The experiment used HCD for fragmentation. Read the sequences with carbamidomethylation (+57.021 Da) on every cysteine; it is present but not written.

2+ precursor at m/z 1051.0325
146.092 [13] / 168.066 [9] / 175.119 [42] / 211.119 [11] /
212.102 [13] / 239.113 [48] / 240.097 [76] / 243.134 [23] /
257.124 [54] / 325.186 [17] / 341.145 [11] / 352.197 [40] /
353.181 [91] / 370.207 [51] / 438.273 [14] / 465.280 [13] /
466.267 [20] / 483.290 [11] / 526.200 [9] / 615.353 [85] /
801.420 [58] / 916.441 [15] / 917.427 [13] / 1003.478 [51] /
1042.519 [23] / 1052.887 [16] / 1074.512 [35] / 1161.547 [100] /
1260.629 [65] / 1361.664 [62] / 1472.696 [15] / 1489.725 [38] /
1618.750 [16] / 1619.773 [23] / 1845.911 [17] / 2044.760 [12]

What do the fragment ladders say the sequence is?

The precursor at m/z 1051.0325 with charge 2+ has a neutral mass of 2100.050 Da.

The y series goes from the C-terminus, and its starting value is water plus a proton (19.018):
y1 175.119: +156.101 = R
y 615.353: +440.234 = a gap of unknown composition
y 801.420: +186.067 = a gap, perhaps W, or A + D, or E + G
y 916.441: +115.021 = D
y 1003.478: +87.037 = S
y 1074.512: +71.034 = A
y 1161.547: +87.035 = S
y 1260.629: +99.082 = V
y 1361.664: +101.035 = T
y 1489.725: +128.061 = Q
y 1618.750: +129.025 = E
Subtract the last y ion from the whole peptide (MH+): 482.31 = a gap of unknown composition

For the b series, read from the N-terminus and start from a proton (1.007):
b2 257.124: +256.117 = tentatively Q + Q
b3 370.207: +113.083 = L/I
b4 483.290: +113.083 = L/I

From these steps alone: <256.117>LLEQTVSASD<186.067><440.234>R. I and L are not distinguished.

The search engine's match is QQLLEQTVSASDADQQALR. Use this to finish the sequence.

256.117 Da is QQ, whose residues add up to 256.117.
186.067 Da is AD, whose residues add up to 186.064.
440.234 Da is QQAL, whose residues add up to 440.238.
The whole peptide comes to 2100.045 Da, against 2100.050 measured.

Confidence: 0.99
Assigned peaks:
175.12	y1+
239.11	b2-H2O+
240.10	b2-NH3+
243.13	int(LE)
257.12	b2+
352.20	b3-H2O+
353.18	b3-NH3+
370.21	b3+
465.28	b4-H2O+
466.27	b4-NH3+
483.29	b4+
615.35	y5+
801.42	y7+
916.44	y8+
1003.48	y9+
1042.52	prec-NH3++
1074.51	y10+
1161.55	y11+
1260.63	y12+
1361.66	y13+
1472.70	y14-NH3+
1489.73	y14+
1618.75	y15+